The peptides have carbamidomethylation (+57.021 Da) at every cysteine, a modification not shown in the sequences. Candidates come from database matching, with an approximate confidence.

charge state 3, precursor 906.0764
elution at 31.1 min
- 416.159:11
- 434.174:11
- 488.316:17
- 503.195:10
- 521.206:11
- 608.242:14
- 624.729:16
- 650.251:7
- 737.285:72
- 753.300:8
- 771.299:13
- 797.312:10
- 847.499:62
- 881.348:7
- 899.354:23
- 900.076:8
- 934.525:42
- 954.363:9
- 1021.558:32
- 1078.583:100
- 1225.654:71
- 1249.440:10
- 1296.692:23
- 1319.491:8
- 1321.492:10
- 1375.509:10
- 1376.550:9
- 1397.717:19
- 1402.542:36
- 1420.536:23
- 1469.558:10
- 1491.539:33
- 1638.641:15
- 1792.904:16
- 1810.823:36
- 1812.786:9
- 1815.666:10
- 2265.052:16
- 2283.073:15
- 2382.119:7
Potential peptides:
1. CSSVSSYQSDM(+15.99)ATAFGSSPYVIVEK [high]
Modified residues: oxidation on M11
Theoretical neutral mass: 2715.2044 Da
Precursor mass error: +1.1 ppm
Matched intensity: 69%
Bond coverage: 14 of 24
Residues the ladder does not order: C1-S3, S9-A12, P19-V21, I22-K25
Labelled peaks: y10 (1078.583) | y11 (1225.654) | y7 (847.499) | y8 (934.525) | b13-H2O (1402.542) | y9 (1021.558) | b13 (1420.536) | y12 (1296.692) | b8 (899.354) | y13 (1397.717) | y4 (488.316) | y21-H2O (2265.052) | b15 (1638.641) | y21 (2283.073) | b6 (608.242) | b7 (771.299) | b5 (521.206) | b4 (434.174) | b4-H2O (416.159) | b5-H2O (503.195) | b7-H2O (753.300) | b12 (1319.491) | p-H2O^3 (900.076) | b8-H2O (881.348) | y22 (2382.119)

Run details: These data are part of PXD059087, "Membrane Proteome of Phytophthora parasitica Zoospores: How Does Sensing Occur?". Taxon: Phytophthora nicotianae. The sample: material: zoospore cell body membrane fraction; time: zoospore stage; medium: V8 liquid medium, then 2% water agar for 7 days, zoospores released in water; extract: membrane-enriched (Mem-PER), SDS-PAGE gel band in-gel tryptic digest. Protease: trypsin. Measurements were performed with timsTOF Pro as the instrument.